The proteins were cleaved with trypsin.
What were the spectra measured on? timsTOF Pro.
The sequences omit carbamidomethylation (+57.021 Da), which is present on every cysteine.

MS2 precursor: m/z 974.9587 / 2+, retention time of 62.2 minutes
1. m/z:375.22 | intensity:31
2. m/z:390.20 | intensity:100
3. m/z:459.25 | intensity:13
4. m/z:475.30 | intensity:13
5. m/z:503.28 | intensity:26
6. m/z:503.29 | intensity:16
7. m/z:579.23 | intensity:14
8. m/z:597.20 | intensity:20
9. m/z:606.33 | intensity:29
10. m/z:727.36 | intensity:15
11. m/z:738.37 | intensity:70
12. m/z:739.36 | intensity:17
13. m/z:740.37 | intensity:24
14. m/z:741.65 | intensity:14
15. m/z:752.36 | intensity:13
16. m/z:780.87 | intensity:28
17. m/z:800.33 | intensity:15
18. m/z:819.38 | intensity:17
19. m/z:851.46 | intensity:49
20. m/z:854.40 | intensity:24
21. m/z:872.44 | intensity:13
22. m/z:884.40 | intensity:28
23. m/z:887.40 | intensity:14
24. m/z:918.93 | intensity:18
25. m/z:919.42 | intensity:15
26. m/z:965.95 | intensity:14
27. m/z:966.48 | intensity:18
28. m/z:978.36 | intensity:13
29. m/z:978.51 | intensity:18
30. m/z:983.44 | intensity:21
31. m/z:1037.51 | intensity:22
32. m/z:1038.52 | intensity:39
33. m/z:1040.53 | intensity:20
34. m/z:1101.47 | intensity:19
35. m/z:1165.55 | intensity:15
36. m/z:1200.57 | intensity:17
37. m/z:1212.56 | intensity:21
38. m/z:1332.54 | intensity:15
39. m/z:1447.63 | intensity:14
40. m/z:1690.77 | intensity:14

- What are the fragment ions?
  375.22  y3
390.20  b3
503.29  b4
738.37  y6
851.46  y7
965.95  precursor-H2O++
966.48  y8
983.44  b8
1037.51  y9
1200.57  y10

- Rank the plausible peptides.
  LEFLMDYADLPHEDIK
Match confidence: confident, 99%

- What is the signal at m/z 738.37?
  The peak at m/z 738.37 belongs to y6, i.e. the last 6 residues (PHEDIK), charge 1+.

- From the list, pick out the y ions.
  y3, y6, y7, y8, y9 and y10.

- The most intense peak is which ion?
  Peak at m/z 390.20, assigned b3: the first 3 residues (LEF), charge 1+.

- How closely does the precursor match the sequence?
  The calculated m/z equals 974.9717; accordingly, the error equals -13.3 ppm.